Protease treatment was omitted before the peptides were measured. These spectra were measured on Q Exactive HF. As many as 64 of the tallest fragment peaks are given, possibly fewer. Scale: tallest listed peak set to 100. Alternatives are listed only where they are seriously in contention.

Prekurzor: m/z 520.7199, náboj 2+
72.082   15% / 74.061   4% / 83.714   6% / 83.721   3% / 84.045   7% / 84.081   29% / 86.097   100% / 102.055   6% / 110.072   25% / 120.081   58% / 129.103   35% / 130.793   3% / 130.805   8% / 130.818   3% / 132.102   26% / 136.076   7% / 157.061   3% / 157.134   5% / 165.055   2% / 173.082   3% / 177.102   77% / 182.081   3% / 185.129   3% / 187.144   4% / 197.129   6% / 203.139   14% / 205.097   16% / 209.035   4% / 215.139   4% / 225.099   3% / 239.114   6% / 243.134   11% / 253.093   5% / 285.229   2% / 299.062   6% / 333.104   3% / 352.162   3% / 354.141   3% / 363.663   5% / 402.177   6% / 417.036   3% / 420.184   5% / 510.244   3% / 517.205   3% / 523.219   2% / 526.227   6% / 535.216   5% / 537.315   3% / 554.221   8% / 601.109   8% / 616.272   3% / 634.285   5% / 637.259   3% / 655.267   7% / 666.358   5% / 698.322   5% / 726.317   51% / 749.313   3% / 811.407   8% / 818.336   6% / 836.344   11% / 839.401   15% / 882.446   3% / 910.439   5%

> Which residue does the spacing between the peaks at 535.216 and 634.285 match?
Peak-to-peak difference 99.069; matches valine (V), residue mass 99.068.

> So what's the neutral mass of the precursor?
Evaluating 2 × (m/z − 1.00728) gives 1039.425 Da.

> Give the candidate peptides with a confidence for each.
GFSDVDHTY
Estimated probability: 0.99
Other possibilities: none close

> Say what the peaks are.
{"y1 +Y": 182.081, "y3 +HT": 420.184, "y4 +D": 535.216, "y5 +V": 634.285, "y6 +D": 749.313, "y7 +S": 836.344, "b2 +GF": 205.097, "y3-H2O": 402.177, "y4-H2O": 517.205, "y5-H2O": 616.272, "y7-H2O": 818.336, "a2": 177.102, "int(VDH)": 352.162, "int(DHT)": 354.141, "imm(V)": 72.082, "imm(T)": 74.061, "imm(H)": 110.072, "imm(F)": 120.081, "imm(Y)": 136.076}

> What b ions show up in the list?
b2.

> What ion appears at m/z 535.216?
The peak at m/z 535.216 is the ion y4, which here means the last 4 residues (DHTY), charge 1+.

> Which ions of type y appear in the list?
y1, y3, y4, y5, y6 and y7.